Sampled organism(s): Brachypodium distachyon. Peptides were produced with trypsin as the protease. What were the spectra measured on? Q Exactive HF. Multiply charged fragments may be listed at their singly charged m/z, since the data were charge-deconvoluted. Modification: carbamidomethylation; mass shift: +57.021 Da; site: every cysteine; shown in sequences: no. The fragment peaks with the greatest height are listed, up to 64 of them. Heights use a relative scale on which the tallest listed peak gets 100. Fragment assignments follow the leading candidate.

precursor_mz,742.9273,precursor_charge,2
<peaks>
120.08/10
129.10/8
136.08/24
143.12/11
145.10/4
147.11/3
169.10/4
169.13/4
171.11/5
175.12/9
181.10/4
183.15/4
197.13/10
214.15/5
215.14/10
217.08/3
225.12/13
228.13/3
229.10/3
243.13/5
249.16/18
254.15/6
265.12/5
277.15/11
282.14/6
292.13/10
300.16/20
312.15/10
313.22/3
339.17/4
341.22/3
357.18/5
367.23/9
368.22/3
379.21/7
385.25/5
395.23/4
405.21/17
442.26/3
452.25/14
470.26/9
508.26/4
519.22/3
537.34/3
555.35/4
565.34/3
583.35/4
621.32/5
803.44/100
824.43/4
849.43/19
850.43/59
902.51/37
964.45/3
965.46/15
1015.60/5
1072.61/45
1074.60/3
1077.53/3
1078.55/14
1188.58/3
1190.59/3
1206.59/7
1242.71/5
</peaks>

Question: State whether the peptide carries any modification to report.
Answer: No reportable modification.

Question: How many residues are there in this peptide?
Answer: The peptide has 14 residues.

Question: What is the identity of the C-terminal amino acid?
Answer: R = arginine.

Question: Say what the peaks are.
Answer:
- 175.12: y1 +R
- 803.44: y7
- 902.51: y8 +V
- 1015.60: y9 +I
- 1072.61: y10 +G
- 243.13: b2 +EL
- 300.16: b3 +G
- 470.26: b5 +IG
- 583.35: b6 +I
- 225.12: b2-H2O
- 282.14: b3-H2O
- 452.25: b5-H2O
- 565.34: b6-H2O
- 215.14: a2
- 442.26: a5
- 555.35: a6
- 143.12: internal LG-CO
- 169.13: internal VP-CO
- 171.11: internal LG
- 197.13: internal VP
- 228.13: internal GIG
- 341.22: internal LGIG
- 367.23: internal GIVP
- 136.08: Y immonium

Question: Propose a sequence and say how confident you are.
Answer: ELGIGIVPYSPIAR [almost certain, 99%]

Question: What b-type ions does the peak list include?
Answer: b2, b3, b5 and b6.